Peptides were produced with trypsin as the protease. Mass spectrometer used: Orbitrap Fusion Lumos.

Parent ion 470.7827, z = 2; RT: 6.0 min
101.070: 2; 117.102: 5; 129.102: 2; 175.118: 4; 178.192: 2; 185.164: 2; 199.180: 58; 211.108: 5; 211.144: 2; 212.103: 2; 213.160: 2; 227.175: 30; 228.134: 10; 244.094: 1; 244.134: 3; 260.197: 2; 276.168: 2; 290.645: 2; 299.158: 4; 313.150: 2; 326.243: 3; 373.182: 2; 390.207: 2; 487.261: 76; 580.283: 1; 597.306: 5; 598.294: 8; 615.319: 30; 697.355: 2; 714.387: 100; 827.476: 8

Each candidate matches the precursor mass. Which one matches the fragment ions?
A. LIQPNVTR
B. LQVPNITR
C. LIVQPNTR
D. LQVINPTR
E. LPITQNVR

C, peptide LIVQPNTR.

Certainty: confident
Identified fragments: imm(Q) = 101.070; y1 = 175.118; int IV-CO = 185.164; a2 = 199.180; int PN = 212.103; int IV = 213.160; b2 = 227.175; int VQ = 228.134; y4++ = 244.134; y2 = 276.168; y5-H2O++ = 299.158; int PNT = 313.150; b3 = 326.243; y3-NH3 = 373.182; y3 = 390.207; y4 = 487.261; y5-H2O = 597.306; y5-NH3 = 598.294; y5 = 615.319; y6-NH3 = 697.355; y6 = 714.387; y7 = 827.476